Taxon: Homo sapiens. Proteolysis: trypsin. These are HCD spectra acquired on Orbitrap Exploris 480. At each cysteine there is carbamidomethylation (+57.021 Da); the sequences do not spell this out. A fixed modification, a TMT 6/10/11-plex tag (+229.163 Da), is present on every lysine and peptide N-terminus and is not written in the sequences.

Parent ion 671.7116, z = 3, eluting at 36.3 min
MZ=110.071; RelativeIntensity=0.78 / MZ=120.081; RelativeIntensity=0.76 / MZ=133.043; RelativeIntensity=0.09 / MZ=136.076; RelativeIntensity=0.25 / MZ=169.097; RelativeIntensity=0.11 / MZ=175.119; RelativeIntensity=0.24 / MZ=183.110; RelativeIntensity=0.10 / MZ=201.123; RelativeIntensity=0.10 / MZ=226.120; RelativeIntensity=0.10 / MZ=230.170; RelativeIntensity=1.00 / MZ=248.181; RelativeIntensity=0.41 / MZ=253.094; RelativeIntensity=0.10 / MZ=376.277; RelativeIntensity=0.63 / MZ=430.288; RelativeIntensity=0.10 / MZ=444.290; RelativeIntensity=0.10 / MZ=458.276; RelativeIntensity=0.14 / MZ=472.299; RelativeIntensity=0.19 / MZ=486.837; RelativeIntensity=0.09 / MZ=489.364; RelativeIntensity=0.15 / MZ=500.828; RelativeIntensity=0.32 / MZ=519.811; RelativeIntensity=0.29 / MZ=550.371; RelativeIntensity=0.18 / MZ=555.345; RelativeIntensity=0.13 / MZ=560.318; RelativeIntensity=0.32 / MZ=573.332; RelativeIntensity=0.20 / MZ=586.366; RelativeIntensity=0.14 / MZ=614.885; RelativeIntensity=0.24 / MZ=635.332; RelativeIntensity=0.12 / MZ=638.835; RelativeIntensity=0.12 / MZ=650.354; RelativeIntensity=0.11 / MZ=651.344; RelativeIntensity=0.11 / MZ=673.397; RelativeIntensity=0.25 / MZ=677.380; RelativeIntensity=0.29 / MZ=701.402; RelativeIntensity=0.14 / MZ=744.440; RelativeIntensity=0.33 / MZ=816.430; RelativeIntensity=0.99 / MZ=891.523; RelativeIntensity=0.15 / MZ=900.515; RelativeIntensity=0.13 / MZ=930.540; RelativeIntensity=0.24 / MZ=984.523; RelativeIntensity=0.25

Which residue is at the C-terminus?
Arginine (R).

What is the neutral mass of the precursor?
The value is 2012.113 Da, the product of (m/z − 1.00728) and 3.

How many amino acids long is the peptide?
Its length is 17 residues.

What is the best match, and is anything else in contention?
ELTQDPAVSVALGQTVR
Posterior probability: 99%

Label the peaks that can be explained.
230.17: tag ion; 816.43: b5; 744.44: y7; 560.32: y5; 673.40: y6; 984.52: b7; 175.12: y1; 930.54: y9; 472.30: b2; 701.40: b4